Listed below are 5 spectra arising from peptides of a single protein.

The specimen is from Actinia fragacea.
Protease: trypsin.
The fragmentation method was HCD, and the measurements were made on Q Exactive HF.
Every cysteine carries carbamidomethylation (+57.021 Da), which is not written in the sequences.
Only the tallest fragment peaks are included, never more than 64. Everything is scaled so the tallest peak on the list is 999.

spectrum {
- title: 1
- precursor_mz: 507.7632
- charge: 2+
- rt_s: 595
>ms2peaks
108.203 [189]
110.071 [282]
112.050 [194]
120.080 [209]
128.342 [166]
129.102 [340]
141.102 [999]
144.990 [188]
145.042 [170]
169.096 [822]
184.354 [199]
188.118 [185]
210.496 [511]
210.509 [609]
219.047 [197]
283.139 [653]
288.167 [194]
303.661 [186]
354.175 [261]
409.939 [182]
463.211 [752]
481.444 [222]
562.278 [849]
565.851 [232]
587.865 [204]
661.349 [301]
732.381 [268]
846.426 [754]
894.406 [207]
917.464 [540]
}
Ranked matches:
#1 PANAVVGGSDK | high
Ions assigned:
129.102	y1-18
141.102	a2
169.096	b2
283.139	b3
354.175	b4
463.211	y5
562.278	y6
661.349	y7
732.381	y8
846.426	y9
917.464	y10

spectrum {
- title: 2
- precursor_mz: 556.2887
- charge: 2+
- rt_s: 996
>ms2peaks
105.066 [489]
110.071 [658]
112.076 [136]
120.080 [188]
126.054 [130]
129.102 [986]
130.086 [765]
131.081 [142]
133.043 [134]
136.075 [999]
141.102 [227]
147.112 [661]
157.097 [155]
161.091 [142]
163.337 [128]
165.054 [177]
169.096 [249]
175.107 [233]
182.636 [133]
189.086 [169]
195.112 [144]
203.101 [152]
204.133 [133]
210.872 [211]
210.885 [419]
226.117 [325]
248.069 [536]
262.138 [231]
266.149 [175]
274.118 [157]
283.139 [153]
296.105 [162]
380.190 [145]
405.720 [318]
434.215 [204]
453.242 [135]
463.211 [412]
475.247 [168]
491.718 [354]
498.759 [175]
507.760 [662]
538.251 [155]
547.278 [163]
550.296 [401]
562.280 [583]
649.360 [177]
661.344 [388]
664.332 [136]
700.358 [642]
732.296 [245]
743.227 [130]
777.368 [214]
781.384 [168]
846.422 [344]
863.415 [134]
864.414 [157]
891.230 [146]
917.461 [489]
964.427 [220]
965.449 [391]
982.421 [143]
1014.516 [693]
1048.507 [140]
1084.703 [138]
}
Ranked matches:
#1 PPANAVVGGSDK | high
Ions assigned:
129.102	y1-18
130.086	y1-17
147.112	y1
195.112	b2
262.138	y2
266.149	b3
283.139	PAN internal
380.190	b4
453.242	PANAV internal
463.211	y5
498.759	y11-18^2+
507.760	y11^2+
547.278	precursor-18^2+
550.296	b6
562.280	y6
649.360	b7
661.344	y7
846.422	y9
917.461	y10
965.449	b11
1014.516	y11

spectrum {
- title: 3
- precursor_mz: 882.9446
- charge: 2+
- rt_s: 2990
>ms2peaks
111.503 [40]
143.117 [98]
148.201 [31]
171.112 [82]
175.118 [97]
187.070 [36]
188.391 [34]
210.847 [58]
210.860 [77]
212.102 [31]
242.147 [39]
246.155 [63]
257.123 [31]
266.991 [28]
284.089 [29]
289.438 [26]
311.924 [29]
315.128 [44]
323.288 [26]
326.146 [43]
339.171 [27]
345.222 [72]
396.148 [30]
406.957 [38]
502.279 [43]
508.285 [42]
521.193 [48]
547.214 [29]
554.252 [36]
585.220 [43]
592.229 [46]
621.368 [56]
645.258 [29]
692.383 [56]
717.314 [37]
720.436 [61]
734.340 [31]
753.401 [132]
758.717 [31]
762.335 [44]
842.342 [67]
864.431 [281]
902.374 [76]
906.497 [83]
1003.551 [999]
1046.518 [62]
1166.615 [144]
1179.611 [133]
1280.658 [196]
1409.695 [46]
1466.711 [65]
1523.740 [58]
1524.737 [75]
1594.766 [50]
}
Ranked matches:
#1 AVAGGENYPGEVLYVAR | high
Ions assigned:
143.117	a2
171.112	b2
175.118	y1
187.070	GE internal
242.147	b3
246.155	y2
315.128	AGGE internal
345.222	y3
502.279	y9^2+
508.285	y4
621.368	y5
720.436	y6
734.340	a8
762.335	b8
906.497	y8
1003.551	y9
1166.615	y10
1280.658	y11
1409.695	y12
1466.711	y13
1523.740	y14
1524.737	y14 isotope
1594.766	y15

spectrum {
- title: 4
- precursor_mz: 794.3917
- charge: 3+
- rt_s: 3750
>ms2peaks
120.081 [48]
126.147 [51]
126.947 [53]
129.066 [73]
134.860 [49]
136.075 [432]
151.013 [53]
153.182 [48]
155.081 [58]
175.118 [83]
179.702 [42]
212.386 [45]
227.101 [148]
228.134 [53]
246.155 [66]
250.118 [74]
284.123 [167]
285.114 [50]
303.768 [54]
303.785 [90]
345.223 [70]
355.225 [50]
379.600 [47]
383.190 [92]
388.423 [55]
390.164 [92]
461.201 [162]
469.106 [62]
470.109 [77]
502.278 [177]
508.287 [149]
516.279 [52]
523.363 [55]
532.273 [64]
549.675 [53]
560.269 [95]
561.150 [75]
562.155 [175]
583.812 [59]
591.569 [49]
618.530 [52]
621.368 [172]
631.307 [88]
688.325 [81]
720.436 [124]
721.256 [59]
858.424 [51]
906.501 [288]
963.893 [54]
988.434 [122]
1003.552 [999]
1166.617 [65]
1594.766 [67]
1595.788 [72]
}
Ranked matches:
#1 QVPEYAVAGGENYPGEVLYVAR | high
Ions assigned:
129.066	AG internal
136.075	immonium Y
155.081	PG internal
175.118	y1
227.101	PE internal
228.134	b2
246.155	y2
284.123	PGE internal
345.223	y3
383.190	PGEV internal
390.164	PEY internal
461.201	PEYA internal
502.278	y9^2+
508.287	y4
560.269	PEYAV internal
583.812	y10^2+
621.368	y5
631.307	PEYAVA internal
688.325	b6
720.436	y6
858.424	b8
906.501	y8
1003.552	y9
1166.617	y10
1594.766	y15

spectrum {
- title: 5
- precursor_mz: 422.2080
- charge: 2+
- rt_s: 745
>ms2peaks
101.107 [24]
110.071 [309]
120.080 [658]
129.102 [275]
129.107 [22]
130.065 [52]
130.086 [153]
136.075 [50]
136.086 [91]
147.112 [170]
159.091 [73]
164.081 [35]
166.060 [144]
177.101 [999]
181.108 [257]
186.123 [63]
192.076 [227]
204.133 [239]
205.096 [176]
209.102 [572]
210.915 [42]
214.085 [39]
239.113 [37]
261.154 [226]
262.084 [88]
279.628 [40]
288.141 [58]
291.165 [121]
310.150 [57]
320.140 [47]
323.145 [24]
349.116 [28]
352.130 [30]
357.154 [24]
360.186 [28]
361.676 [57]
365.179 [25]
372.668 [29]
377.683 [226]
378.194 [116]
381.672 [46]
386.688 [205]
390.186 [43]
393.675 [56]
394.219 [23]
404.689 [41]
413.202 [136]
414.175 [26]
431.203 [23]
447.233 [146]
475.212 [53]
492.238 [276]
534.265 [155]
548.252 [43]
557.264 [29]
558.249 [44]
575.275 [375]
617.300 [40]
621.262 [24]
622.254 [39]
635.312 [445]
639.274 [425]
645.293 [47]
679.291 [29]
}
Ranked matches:
#1 AHTSWGGK | high
Ions assigned:
101.107	immonium K
110.071	immonium H
129.102	y1-18
130.086	y1-17
147.112	y1
159.091	immonium W
181.108	a2
186.123	y2-18
204.133	y2
209.102	b2
261.154	y3
310.150	b3
377.683	y7-18^2+
386.688	y7^2+
413.202	precursor-18^2+
447.233	y4
534.265	y5
617.300	y6-18
635.312	y6
679.291	b7-18

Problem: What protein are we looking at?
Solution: Natterin-4-like (LOC116306141, A0A6P8IY19, Actinia tenebrosa).

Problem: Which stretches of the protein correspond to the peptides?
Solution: QVPEYAVAGGENYPGEVLYVAR (36-57), AVAGGENYPGEVLYVAR (41-57), AHTSWGGK (76-83), PPANAVVGGSDK (112-123), PANAVVGGSDK (113-123).

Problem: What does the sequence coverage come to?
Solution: Coverage 21% (42/204 residues).